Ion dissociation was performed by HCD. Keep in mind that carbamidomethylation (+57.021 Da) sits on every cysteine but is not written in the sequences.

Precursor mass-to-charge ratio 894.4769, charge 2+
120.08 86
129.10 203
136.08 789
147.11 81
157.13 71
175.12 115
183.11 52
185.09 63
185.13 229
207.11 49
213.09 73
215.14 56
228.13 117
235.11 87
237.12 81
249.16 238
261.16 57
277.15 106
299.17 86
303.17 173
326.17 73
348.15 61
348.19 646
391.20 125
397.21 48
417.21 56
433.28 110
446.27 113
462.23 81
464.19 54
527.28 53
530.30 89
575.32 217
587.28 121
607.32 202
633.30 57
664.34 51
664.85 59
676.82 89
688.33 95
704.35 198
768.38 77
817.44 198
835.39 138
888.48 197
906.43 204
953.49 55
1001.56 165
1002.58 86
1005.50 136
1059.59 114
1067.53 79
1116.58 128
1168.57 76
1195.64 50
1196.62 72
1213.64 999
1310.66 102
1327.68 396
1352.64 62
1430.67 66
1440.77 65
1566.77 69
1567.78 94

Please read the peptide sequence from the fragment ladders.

A neutral mass of 1786.939 Da follows from the precursor at m/z 894.4769 with charge 2+.

y series, read from the C-terminus, beginning at water plus a proton (19.018):
y(n) 446.27: +427.25 = an unresolved gap
y(n) 704.35: +258.08 = possibly E + E
y(n) 817.44: +113.09 = L/I
y(n) 888.48: +71.04 = A
y(n) 1001.56: +113.08 = L/I
y(n) 1116.58: +115.02 = D
y(n) 1327.68: +211.10 = a gap that fits N + P (order open)
y(n) 1440.77: +113.09 = L/I
Between the last y ion and the whole peptide (MH+): 347.18 = an unresolved gap

b series | from N-terminus | start H+ (1.007):
b2 185.13: +184.12 = a gap that fits A + L/I (order open)
b3 348.19: +163.06 = Y
b5 575.32: +227.13 = a gap that fits A + R, or L/I + N, or Q + V (order open)
b(n) 1213.64: +638.32 = an unresolved gap

Across the two ladders, b 575.32 to the complement of y 1327.68: 114.05 = N
Across the two ladders, b 575.32 to the complement of y 1116.58: 97.05 = P
Across the two ladders, b 1213.64 to the complement of y 704.35: 129.04 = E
Across the two ladders, b 1213.64 to the complement of y 446.27: 129.04 = E

Together the steps give {184.12}YLNPDLALEE{427.25}, with each open stretch written as its mass. L is written for L/I.

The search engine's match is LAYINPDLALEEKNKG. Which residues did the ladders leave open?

LA weighs 184.121, for the gap of 184.12.
KNKG weighs 427.254, for the gap of 427.25.
The peptide's calculated mass is 1786.947 Da.

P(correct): 99%
Ion assignments:
  136.08 imm Y
  157.13 a2
  185.09 internal PD-CO
  185.13 b2
  207.11 internal AY-CO
  213.09 internal PD
  228.13 internal IN
  235.11 internal AY
  249.16 internal YI-CO
  277.15 internal YI
  326.17 internal PDL
  348.19 b3
  391.20 internal YIN
  397.21 internal PDLA
  446.27 y4
  575.32 b5
  607.32 y11²⁺
  664.34 y12²⁺
  664.85 y12²⁺ iso1
  704.35 y6
  817.44 y7
  888.48 y8
  1001.56 y9
  1116.58 y10
  1195.64 b11-H2O
  1196.62 b11-NH3
  1213.64 b11
  1310.66 y12-NH3
  1327.68 y12
  1440.77 y13
  1567.78 b14-NH3